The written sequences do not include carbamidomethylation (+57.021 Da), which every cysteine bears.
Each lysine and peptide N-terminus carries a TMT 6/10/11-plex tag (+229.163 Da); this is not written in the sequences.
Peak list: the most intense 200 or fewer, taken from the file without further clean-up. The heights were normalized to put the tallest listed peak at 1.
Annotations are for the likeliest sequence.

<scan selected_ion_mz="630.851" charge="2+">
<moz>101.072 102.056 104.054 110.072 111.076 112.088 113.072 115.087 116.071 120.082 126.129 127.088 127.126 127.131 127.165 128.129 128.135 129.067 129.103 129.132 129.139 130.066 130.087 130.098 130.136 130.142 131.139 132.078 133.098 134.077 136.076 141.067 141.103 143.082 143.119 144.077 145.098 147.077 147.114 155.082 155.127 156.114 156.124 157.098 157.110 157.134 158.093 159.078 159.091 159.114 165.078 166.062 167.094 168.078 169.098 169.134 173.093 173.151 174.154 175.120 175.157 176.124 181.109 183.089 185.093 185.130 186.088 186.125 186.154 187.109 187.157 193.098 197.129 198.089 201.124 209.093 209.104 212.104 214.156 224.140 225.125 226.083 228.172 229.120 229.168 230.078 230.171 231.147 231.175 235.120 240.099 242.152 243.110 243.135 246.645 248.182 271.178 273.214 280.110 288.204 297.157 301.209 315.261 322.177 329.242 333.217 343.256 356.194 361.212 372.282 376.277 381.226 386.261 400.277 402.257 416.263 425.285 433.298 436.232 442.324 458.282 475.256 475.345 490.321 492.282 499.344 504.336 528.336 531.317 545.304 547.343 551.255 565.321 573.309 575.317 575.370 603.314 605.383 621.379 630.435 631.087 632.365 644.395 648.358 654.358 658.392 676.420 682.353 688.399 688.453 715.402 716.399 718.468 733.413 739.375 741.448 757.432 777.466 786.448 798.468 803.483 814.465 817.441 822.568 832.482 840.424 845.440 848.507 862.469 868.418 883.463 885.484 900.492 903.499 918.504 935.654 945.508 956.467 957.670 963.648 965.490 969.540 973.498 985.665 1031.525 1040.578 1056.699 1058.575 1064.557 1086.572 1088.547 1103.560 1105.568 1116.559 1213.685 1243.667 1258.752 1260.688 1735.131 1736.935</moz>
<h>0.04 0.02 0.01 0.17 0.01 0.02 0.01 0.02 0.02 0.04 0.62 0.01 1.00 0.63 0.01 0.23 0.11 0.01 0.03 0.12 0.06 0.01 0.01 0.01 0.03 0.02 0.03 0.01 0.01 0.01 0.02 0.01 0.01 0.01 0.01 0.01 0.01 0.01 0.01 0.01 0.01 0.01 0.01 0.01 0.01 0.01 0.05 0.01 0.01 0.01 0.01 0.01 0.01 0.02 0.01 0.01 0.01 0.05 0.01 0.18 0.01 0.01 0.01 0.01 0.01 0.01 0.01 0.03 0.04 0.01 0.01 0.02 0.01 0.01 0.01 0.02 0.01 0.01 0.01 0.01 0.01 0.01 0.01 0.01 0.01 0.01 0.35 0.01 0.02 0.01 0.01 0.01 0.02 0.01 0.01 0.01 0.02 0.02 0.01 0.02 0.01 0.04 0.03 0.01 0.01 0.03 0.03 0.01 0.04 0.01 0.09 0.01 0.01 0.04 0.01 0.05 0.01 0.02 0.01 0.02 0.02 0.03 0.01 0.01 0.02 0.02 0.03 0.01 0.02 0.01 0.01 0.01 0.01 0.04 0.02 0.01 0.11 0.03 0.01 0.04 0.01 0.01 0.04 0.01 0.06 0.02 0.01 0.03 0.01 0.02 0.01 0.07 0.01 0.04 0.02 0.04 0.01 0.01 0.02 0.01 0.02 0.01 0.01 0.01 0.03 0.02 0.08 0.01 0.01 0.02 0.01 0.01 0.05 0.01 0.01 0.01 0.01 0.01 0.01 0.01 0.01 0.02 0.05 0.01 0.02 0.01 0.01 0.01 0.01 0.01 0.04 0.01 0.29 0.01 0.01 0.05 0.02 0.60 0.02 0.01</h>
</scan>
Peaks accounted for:
175.120	y1 +R
288.204	y2 +L
416.263	y3 +Q
545.304	y4 +E
658.392	y5 +L
786.448	y6 +Q
900.492	y7 +N
361.212	b1 +M
475.256	b2 +N
603.314	b3 +Q
716.399	b4 +L
845.440	b5 +E
973.498	b6 +Q
157.110	y1-H2O
158.093	y1-NH3
271.178	y2-NH3
883.463	y7-NH3
956.467	b6-NH3
333.217	a1
575.317	a3
688.399	a4
817.441	a5
945.508	a6
356.194	int. NQL
101.072	imm Q
102.056	imm E
104.054	imm M
112.088	imm R-NH3
230.171	tag ion
126.129	reporter
127.126	reporter
127.131	reporter
128.129	reporter
128.135	reporter
129.132	reporter
129.139	reporter
130.136	reporter
130.142	reporter
131.139	reporter
176.124	y1 isotope
231.175	tag ion isotope
First choice: MNQLEQLR
Posterior probability: 99%
PTMs: only the fixed ones | Calculated monoisotopic mass: 1259.6859 Da | Bond coverage: 7 of 7 | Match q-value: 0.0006 | Protein: Transaldolase (tal, Q0K979) | Location: 1-8 | Species: Cupriavidus necator

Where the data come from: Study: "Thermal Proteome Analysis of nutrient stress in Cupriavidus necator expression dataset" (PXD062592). The sample under study is from Cupriavidus necator H16. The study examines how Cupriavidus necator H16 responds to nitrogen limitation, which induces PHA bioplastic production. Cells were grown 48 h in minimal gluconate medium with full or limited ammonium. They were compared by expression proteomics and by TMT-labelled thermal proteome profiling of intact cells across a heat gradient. Conditions of this sample: strain: H16; material: cells. Cleaved with trypsin. Instrument = Q Exactive. Note that fragments of known charge are reported as if singly charged.